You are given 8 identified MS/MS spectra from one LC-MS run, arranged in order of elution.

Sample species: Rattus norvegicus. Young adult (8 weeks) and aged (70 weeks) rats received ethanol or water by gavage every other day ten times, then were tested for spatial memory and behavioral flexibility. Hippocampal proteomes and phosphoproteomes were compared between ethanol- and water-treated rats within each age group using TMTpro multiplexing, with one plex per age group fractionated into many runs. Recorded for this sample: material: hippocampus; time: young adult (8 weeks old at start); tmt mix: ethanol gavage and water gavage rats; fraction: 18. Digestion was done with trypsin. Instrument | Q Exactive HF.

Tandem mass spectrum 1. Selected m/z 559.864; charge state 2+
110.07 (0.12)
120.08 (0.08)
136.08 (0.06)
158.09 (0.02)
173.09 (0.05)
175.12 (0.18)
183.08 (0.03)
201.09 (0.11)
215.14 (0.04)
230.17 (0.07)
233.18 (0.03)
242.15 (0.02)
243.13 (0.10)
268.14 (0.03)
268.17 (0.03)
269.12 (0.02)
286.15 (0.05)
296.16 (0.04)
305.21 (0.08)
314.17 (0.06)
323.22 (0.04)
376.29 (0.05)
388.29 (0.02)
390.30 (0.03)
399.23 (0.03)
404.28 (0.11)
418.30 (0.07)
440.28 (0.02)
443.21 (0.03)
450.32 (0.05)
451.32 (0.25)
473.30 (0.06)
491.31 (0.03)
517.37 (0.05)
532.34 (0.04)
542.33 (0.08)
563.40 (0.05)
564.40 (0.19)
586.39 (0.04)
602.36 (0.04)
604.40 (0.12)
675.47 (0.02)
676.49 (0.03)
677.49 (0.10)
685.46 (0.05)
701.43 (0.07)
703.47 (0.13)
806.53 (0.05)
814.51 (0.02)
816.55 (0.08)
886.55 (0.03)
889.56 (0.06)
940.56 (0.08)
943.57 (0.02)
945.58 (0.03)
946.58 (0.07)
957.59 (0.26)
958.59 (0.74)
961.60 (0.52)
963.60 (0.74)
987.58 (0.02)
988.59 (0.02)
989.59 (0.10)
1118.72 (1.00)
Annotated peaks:
y1	175.12
y5	602.36
y6	701.43
b1	418.30
b2	517.37
b3	604.40
b4	703.47
b5	816.55
y1-NH3	158.09
y2-NH3	286.15
y3-NH3	399.23
b3-H2O	586.39
b4-H2O	685.46
a1	390.30
a4	675.47
prec	1118.72
cleaved tag	305.21
Best candidate: (tmtpro)-LVSVLQR [fairly high, 90%]
Mods: a TMTpro tag on the N-terminus; Matched intensity: 30%; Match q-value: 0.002

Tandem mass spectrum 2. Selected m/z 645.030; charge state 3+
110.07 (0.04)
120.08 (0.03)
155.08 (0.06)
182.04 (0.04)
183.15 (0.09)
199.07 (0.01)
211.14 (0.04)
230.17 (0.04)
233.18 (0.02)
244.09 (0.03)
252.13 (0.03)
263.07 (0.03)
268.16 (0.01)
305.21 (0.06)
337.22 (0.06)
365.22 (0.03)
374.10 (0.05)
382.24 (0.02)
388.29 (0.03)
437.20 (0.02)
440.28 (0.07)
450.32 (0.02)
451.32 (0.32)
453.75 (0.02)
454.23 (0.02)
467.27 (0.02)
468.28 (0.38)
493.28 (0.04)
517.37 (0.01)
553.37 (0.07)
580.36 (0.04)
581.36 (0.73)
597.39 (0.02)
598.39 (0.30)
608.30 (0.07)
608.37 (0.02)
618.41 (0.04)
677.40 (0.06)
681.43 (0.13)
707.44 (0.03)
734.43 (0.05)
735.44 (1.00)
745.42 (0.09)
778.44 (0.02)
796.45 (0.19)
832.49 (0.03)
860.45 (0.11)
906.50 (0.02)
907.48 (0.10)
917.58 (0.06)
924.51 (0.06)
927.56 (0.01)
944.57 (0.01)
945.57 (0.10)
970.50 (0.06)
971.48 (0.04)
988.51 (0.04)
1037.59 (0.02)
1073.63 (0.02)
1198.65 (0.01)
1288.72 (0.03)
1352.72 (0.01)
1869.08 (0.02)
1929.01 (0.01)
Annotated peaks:
y1	451.32
y2	598.39
y3	745.42
y4	860.45
y5	988.51
y7	1198.65
y9	1352.72
b1	468.28
b2	581.36
b4	735.44
b5	832.49
b6	945.57
b7	1073.63
y3-CH4SO	681.43
y4-CH4SO	796.45
y5-CH4SO	924.51
y5-H2O	970.50
y5-NH3	971.48
y6-CH4SO	1037.59
y9-CH4SO	1288.72
b6-H2O	927.56
a1	440.28
a2	553.37
a4	707.44
a6	917.58
int. PG	155.08
int. LP-CO	183.15
int. LP	211.14
int. QD	244.09
int. PGP	252.13
int. DM(ox)	263.07
int. LPG	268.16
int. LPGP	365.22
int. PLQD	454.23
int. PGPLQ	493.28
int. PGPLQD	608.30
F immonium	120.08
cleaved tag	305.21
Best candidate: (tmtpro)-YLPGPLQDM(ox)FK(tmtpro) [high, 99%]
Mods: a TMTpro tag on the N-terminus, oxidation on M9 and a TMTpro tag on K11; Matched intensity: 84%; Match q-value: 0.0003

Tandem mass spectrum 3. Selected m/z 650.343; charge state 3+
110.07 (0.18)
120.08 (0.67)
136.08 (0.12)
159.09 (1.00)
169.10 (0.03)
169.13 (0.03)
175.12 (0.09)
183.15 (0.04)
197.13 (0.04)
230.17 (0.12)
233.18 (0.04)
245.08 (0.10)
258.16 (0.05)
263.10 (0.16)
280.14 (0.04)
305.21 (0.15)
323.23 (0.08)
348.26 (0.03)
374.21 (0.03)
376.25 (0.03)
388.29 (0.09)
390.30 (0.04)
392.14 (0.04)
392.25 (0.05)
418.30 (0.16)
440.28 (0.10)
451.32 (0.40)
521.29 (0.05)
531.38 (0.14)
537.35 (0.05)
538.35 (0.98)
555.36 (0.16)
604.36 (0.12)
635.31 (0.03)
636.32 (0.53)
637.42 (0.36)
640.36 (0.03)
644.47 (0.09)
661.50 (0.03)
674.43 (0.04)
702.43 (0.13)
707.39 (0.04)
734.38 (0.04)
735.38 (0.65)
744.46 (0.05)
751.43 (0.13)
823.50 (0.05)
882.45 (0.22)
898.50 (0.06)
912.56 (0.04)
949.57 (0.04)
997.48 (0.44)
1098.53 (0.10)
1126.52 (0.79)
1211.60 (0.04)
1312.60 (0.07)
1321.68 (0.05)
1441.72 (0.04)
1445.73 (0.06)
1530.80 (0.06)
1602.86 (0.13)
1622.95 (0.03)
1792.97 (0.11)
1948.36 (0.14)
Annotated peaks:
y1	451.32
y2	538.35
y3	637.42
y4	823.50
b1	392.25
b2	521.29
b3	636.32
b4	735.38
b5	882.45
b6	997.48
b7	1126.52
b8	1312.60
a4	707.39
a7	1098.53
int. ED	245.08
int. FD	263.10
int. FDE	392.14
F immonium	120.08
W immonium	159.09
cleaved tag	305.21
Best candidate: (tmtpro)-SEDVFDEWVSK(tmtpro) [high, 99%]
Mods: a TMTpro tag on the N-terminus and a TMTpro tag on K11; Matched intensity: 68%; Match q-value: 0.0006; Source protein: Oxysterol-binding protein (Osbpl3, D3ZHZ3)

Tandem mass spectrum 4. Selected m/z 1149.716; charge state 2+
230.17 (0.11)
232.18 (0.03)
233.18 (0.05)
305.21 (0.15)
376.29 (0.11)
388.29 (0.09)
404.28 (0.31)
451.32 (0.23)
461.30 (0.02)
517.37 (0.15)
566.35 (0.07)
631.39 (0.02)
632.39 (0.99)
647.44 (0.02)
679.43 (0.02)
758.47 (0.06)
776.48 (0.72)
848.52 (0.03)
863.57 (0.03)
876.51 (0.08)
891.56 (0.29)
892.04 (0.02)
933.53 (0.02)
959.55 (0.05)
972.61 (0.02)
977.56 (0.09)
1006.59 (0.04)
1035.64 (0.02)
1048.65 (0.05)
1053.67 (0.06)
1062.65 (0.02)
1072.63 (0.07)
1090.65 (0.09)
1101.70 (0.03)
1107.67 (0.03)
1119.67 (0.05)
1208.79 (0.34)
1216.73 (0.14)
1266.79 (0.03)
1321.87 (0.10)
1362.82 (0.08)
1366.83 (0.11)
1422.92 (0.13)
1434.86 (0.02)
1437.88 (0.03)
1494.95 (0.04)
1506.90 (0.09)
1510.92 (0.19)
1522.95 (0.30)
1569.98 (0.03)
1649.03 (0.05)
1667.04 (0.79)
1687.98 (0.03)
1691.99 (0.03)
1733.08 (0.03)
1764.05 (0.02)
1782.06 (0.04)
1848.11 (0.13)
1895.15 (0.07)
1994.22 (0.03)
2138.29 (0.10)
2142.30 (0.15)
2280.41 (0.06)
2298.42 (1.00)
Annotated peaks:
y1	451.32
y2	566.35
y3	679.43
y4	776.48
y5	1208.79
y6	1321.87
y7	1422.92
y8	1569.98
y9	1667.04
y10	1782.06
y11	1895.15
b1	404.28
b2	517.37
b3	632.39
b5	876.51
b6	977.56
b7	1090.65
b8	1522.95
b10	1733.08
b11	1848.11
y4-H2O	758.47
y9-H2O	1649.03
y10-H2O	1764.05
b6-H2O	959.55
b7-H2O	1072.63
a1	376.29
a5	848.52
a7	1062.65
a8	1494.95
prec	2298.42
int. TIK(tmtpro)	647.44
int. PFTIK(tmtpro)	891.56
cleaved tag	305.21
Best candidate: (tmtpro)-VLDPFTIK(tmtpro)PLDK(tmtpro) [high, 99%]
Mods: a TMTpro tag on the N-terminus, a TMTpro tag on K8 and a TMTpro tag on K12; Matched intensity: 79%; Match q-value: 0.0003; Source protein: Transketolase (Tkt, P50137)

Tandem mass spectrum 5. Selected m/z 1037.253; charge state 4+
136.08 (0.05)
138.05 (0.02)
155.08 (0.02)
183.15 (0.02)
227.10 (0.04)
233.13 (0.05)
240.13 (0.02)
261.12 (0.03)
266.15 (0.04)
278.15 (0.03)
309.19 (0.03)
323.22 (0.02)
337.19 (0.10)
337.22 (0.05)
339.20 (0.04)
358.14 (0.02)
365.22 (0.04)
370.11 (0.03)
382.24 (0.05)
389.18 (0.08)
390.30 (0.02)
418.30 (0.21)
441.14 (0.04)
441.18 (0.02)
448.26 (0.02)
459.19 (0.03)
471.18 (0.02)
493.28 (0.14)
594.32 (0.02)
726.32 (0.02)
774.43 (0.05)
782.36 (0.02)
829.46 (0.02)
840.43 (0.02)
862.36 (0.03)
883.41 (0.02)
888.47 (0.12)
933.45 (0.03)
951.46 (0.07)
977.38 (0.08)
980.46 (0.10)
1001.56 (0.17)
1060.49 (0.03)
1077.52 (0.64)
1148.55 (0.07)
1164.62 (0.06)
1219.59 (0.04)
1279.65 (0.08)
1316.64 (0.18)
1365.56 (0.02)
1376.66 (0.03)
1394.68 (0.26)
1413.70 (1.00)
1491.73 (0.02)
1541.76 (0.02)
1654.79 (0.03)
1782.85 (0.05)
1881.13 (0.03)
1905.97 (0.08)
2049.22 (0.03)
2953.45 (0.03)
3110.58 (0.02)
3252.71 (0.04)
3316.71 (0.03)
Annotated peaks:
y8	782.36
y9	883.41
y10	980.46
y11	1077.52
y12	1148.55
y13	1219.59
y14	1316.64
y15	1413.70
y16	1541.76
y20	1905.97
y27^2	1376.66
b1	418.30
b5	774.43
b6	888.47
b7	1001.56
b8	1164.62
b9	1279.65
b10	1394.68
b11	1491.73
b12	1654.79
b13	1782.85
y11-NH3	1060.49
a1	390.30
int. PG	155.08
int. PE	227.10
int. PY-CO	233.13
int. PAA	240.13
int. PY	261.12
int. PPA	266.15
int. PPAA	337.19
int. PLQ	339.20
int. PEM	358.14
int. PGPL	365.22
int. PYQ	389.18
int. PEMT	459.19
int. PGSDN	471.18
int. PGPLQ	493.28
Y immonium	136.08
Best candidate: (tmtpro)-LPGSDNLYDDPYQPEMTPGPLQPPAAPPTSTSSSSAR [high, 99%]
Mods: a TMTpro tag on the N-terminus; Matched intensity: 83%; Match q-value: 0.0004; Source protein: Serine/threonine-protein kinase TAO2 (Taok2, Q9JLS3)

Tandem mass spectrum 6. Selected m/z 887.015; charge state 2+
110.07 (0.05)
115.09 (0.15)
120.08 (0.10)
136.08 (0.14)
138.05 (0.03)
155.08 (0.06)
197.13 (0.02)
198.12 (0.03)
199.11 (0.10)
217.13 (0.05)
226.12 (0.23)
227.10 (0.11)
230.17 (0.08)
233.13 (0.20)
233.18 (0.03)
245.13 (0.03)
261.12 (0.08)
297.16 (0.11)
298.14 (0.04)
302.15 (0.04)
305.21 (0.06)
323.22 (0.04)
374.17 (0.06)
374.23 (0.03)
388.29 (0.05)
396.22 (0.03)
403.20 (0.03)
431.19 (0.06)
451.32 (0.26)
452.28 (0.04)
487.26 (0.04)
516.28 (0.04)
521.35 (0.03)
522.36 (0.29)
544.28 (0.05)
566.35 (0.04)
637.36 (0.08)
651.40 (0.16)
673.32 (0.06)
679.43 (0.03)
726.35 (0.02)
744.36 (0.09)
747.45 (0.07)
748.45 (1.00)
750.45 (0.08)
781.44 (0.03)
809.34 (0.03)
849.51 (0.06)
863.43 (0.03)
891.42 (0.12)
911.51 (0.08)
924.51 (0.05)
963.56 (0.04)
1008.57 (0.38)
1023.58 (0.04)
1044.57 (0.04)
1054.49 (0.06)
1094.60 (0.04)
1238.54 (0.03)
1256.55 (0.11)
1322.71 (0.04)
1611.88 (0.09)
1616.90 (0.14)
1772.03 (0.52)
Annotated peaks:
y1	451.32
y2	566.35
y3	679.43
y5	924.51
y6	1023.58
b1	452.28
b3	637.36
b4	750.45
b5	849.51
b6	963.56
b7	1094.60
b9	1322.71
F immonium	120.08
cleaved tag	305.21
Best candidate: (tmtpro)-FGQIVNMLDK(tmtpro) [fairly high, 90%]
Mods: a TMTpro tag on the N-terminus and a TMTpro tag on K10; Matched intensity: 15%; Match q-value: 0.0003; Source protein: receptor protein-tyrosine kinase (Epha4, D3ZZK3)

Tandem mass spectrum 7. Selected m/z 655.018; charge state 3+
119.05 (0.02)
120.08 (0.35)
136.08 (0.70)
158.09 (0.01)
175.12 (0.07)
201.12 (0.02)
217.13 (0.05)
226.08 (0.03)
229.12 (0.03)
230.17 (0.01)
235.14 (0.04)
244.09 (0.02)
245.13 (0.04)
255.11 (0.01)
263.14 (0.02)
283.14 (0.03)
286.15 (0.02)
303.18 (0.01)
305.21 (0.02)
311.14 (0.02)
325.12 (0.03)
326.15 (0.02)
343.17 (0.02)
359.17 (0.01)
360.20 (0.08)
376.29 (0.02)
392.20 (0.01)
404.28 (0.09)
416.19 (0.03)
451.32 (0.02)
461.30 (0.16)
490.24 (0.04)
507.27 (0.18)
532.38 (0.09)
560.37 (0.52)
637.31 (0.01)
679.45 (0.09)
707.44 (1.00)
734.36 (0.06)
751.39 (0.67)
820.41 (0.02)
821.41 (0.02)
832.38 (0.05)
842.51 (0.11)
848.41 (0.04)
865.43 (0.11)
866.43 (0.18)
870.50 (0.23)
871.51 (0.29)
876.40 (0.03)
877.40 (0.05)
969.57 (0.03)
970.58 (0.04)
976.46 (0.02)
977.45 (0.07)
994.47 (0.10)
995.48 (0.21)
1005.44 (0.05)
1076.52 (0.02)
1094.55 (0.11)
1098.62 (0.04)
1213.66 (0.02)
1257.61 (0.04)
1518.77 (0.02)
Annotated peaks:
y1	175.12
y2	303.18
y3	360.20
y4	507.27
y6	751.39
y7	865.43
y8	994.47
b1	404.28
b2	461.30
b3	560.37
b4	707.44
b5	870.50
b6	969.57
b7	1098.62
y1-NH3	158.09
y2-NH3	286.15
y3-NH3	343.17
y4-NH3	490.24
y5-NH3	637.31
y6-NH3	734.36
y7-NH3	848.41
y8-H2O	976.46
y8-NH3	977.45
y9-NH3	1076.52
a1	376.29
a3	532.38
a4	679.45
a5	842.51
int. VE-CO	201.12
int. PF-CO	217.13
int. EN-H2O	226.08
int. VE	229.12
int. YV-CO	235.14
int. EN	244.09
int. PF	245.13
int. YV	263.14
int. FY-CO	283.14
int. FY	311.14
int. NPF	359.17
int. PFF	392.20
F immonium	120.08
Y immonium	136.08
cleaved tag	305.21
Best candidate: (tmtpro)-VGVFYVENPFFGQR [high, 99%]
Mods: a TMTpro tag on the N-terminus; Matched intensity: 81%; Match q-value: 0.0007; Source protein: Protein-arginine deiminase type-2 (Padi2, P20717)

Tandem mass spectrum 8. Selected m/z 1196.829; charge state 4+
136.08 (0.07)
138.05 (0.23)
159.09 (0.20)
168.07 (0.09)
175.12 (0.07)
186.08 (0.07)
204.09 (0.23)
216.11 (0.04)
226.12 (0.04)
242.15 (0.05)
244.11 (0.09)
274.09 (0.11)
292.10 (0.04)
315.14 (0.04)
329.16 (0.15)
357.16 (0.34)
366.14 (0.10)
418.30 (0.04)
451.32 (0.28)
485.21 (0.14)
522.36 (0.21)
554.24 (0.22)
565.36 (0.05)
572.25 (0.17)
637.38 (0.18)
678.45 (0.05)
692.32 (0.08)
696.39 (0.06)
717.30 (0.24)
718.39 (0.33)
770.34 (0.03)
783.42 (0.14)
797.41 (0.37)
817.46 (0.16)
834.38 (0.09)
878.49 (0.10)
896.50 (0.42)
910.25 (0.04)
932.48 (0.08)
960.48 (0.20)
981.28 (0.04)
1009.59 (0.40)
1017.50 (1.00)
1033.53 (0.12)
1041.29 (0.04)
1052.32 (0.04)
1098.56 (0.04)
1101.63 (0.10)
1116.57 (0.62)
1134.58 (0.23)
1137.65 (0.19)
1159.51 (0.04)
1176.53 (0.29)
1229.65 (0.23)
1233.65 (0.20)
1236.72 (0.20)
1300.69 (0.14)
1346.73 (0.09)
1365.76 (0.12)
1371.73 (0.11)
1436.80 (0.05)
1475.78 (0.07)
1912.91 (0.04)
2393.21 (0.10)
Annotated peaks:
y1	175.12
y6	718.39
y7	817.46
y8	932.48
y9	1033.53
y10	1134.58
y11	1233.65
y12	1346.73
y13	1475.78
y16	1912.91
b1	418.30
b3	696.39
b4	783.42
b5	896.50
b6	1009.59
b7	1137.65
b8	1236.72
b9	1365.76
b10	1436.80
y10-H2O	1116.57
b5-H2O	878.49
Y immonium	136.08
Best candidate: (tmtpro)-IYDSILQVEAIDEDC(cam)SPQYSQIC(cam)NYEIVTTDVPFAIDR [high, 99%]
Mods: a TMTpro tag on the N-terminus, carbamidomethylation on C15 and carbamidomethylation on C23; Matched intensity: 37%; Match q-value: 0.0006; Source protein: Calsyntenin-2 (Clstn2, Q8VDA1)